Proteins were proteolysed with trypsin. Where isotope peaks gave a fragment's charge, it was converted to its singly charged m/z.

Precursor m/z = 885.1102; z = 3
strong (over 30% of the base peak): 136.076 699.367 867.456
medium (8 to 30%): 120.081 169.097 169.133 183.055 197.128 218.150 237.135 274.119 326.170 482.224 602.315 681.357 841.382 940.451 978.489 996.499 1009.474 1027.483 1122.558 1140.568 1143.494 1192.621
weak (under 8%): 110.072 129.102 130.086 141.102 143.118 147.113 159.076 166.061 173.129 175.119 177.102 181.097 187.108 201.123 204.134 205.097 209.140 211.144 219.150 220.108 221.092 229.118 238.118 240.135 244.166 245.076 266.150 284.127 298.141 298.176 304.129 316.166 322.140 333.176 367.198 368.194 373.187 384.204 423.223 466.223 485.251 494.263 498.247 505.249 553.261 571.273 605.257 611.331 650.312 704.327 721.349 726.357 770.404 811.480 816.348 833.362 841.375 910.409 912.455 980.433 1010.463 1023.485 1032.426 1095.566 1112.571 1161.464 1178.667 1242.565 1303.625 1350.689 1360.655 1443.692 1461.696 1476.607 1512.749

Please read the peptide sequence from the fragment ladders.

Precursor m/z 885.1102, charge 3+, neutral mass 2652.309 Da.

Starting from water plus a proton (19.018), the y series reads from the C-terminus:
y1 147.113: +128.095 = K
y2 218.150: +71.037 = A
y3 333.176: +115.026 = D
y? 602.315: +269.139 = residues left unassigned
y? 699.367: +97.052 = P
y? 770.404: +71.037 = A
y? 867.456: +97.052 = P
y? 996.499: +129.043 = E
y? 1095.566: +99.067 = V
y? 1192.621: +97.055 = P
y? 1350.689: +158.068 = a gap consistent with A + S, or G + T
Delta mass, final y ion to intact peptide (MH+): 1302.63 = residues left unassigned

With a proton (1.007) as the starting point, the b ladder from the N-terminus reads:
b2 237.135: +236.128 = a gap consistent with H + V
b3 384.204: +147.069 = F
b? 498.247: +114.043 = tentatively N, or G + G
b? 611.331: +113.084 = L/I
b? 726.357: +115.026 = D
b? 841.382: +115.025 = D
b? 940.451: +99.069 = V
b? 1027.483: +87.032 = S
b? 1140.568: +113.085 = L/I
b? 1303.625: +163.057 = Y
b? 1360.655: +57.030 = G
b? 1461.696: +101.041 = T

Putting the steps together: <236.128>F<114.043>LDDVSLYGTPVEPAP<269.139>DAK. This is not a full sequence. Each L may be isoleucine.

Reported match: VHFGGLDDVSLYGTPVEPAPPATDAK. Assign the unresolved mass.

236.128 Da is VH, whose residues add up to 236.127.
114.043 Da is GG, whose residues add up to 114.043.
269.139 Da is PAT, whose residues add up to 269.138.
Peptide mass: 2652.307 Da (calculated).

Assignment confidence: 99%
Fragment matches:
110.072,H immonium
120.081,F immonium
129.102,y1-H2O
130.086,y1-NH3
136.076,Y immonium
141.102,PA-CO internal
147.113,y1
159.076,GT internal
169.097,PA internal
169.133,PV-CO internal
177.102,FG-CO internal
187.108,VS internal
197.128,PV internal
201.123,y2-NH3
205.097,FG internal
209.140,a2
218.150,y2
221.092,YG internal
229.118,LD internal
237.135,b2
266.150,PAP internal
298.141,EPA internal
298.176,TPV internal
304.129,YGT-H2O internal
322.140,YGT internal
326.170,PVE internal
333.176,y3
367.198,PPAT internal
384.204,b3
423.223,PVEP internal
482.224,PPATD internal
494.263,PVEPA internal
498.247,b5
553.261,PPATDA internal
602.315,y6
611.331,b6
681.357,y7-H2O
699.367,y7
726.357,b7
770.404,y8
841.382,b8
867.456,y9
912.455,a9
940.451,b9
978.489,y10-H2O
996.499,y10
1009.474,b10-H2O
1027.483,b10
1095.566,y11
1112.571,a11
1122.558,b11-H2O
1140.568,b11
1192.621,y12
1303.625,b12
1350.689,y14
1360.655,b13
1443.692,b14-H2O
1461.696,b14